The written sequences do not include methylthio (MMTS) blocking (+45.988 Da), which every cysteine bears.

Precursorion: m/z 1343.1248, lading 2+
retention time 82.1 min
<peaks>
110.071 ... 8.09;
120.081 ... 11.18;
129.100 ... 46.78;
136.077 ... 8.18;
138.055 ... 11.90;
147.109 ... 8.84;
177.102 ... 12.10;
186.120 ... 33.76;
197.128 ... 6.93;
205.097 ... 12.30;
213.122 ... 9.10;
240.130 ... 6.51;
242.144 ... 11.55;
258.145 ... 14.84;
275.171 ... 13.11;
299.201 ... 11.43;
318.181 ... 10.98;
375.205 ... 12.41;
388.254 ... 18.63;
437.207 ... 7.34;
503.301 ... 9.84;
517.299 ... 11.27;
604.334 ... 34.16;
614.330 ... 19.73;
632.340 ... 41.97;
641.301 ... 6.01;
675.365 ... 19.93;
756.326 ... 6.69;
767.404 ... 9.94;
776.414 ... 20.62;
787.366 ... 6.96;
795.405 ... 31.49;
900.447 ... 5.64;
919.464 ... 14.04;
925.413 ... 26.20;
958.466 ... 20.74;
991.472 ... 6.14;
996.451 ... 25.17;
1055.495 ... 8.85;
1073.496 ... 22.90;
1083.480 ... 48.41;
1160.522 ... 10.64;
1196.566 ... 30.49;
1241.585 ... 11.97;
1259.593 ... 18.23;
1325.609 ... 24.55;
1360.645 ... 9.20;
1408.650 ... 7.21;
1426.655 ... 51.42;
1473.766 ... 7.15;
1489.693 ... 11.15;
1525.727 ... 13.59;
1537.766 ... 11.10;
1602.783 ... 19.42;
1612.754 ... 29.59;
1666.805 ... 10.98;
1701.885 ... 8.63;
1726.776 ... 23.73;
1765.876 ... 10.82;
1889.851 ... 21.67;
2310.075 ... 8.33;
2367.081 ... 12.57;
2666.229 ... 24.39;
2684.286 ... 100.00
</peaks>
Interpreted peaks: 275.17 y2 +QK, 388.25 y3 +L, 517.30 y4 +E, 604.33 y5 +S, 675.37 y6 +A, 776.41 y7 +T, 925.41 y8 +C, 996.45 y9 +A, 1083.48 y10 +S, 1196.57 y11 +L, 1325.61 y12 +E, 1426.66 y13 +T, 1525.73 y14 +V, 1612.75 y15 +S, 205.10 b2 +GF, 318.18 b3 +L, 375.21 b4 +G, 503.30 b5 +K, 632.34 b6 +E, 795.41 b7 +Y, 958.47 b8 +Y, 1073.50 b9 +D, 1160.52 b10 +S, 1259.59 b11 +V, 1360.65 b12 +T, 1489.69 b13 +E, 1602.78 b14 +L, 258.15 y2-NH3, 1408.65 y13-H2O, 614.33 b6-H2O, 1241.59 b11-H2O, 177.10 a2, 767.40 a7, 120.08 immonium F, 136.08 immonium Y
Potential peptides:
#1 GFLGKEYYDSVTELSACTASELQK 99%
PTMs: only the fixed ones; Chemical formula: C117H181N27O41S2; Precursor error: +0.0 ppm; Share of listed intensity explained: 60%; Bond coverage: 21 of 23; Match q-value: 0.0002; Order taken from the database: G1-F2, Q23-K24

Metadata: Organism of origin: Acipenser baerii. Proteomic characterisation of seminal plasma from mature male Siberian sturgeon after hormone-induced spermiation, combining gel-free LC-MS/MS with 2DE and blue native/SDS-PAGE. There are no experimental groups; six males were sampled and each sample was acquired over several MS1 scan ranges. Sample conditions: material: seminal plasma; treatment: LH-RH injection. Peptides were generated by digestion with trypsin. Acquisition was done on Orbitrap Exploris 480.